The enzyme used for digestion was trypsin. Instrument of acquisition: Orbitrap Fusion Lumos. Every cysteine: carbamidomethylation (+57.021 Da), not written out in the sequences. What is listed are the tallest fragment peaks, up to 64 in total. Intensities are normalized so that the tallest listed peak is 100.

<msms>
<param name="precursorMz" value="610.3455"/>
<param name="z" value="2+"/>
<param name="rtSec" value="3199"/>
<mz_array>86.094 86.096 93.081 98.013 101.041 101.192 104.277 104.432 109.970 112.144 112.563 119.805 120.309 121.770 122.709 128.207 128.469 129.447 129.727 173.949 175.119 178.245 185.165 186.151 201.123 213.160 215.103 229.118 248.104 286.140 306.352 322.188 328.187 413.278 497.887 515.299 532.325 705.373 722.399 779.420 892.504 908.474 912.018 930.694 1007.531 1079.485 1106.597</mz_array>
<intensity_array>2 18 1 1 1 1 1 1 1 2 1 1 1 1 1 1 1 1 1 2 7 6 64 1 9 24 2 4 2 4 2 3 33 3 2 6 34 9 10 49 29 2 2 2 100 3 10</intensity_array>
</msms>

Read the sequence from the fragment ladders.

With a charge of 2+, the precursor at m/z 610.3455 amounts to 1218.676 Da as a neutral molecule.

In the y series, reading runs from the C-terminus and begins at water plus a proton (19.018):
y1 175.119: +156.101 = R
y2 322.188: +147.069 = F
y4 532.325: +210.137 = a gap that fits L/I + P (order open)
y5 722.399: +190.074 = W(+3.99)
y6 779.420: +57.021 = G
y7 892.504: +113.084 = L/I
y8 1007.531: +115.027 = D
y9 1106.597: +99.066 = V
Going from the last y ion to the whole peptide (MH+): 113.09 = L/I

b ions in order from the N-terminus, measured from a proton (1.007):
b2 213.160: +212.153 = a gap that fits L/I + V (order open)
b3 328.187: +115.027 = D

Combined: LVDLGW[+3.9949]<gap 210.137>FR. These steps give only the mass of each gap. Any L could be I.

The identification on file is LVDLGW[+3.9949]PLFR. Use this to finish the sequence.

210.137: PL, 210.137 by calculation
The peptide's calculated mass is 1218.676 Da.

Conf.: 0.90
Ion assignments: 1007.53 = y8, 185.17 = a2, 779.42 = y6, 532.33 = y4, 328.19 = b3, 892.50 = y7, 213.16 = b2, 86.10 = imm(L/I), 1106.60 = y9, 722.40 = y5, 705.37 = y5-NH3, 201.12 = int(DL-CO), 175.12 = y1, 515.30 = y4-NH3, 229.12 = int(DL), 286.14 = int(DLG), 322.19 = y2, 215.10 = int(VD), 248.10 = int(GW[+3.9949])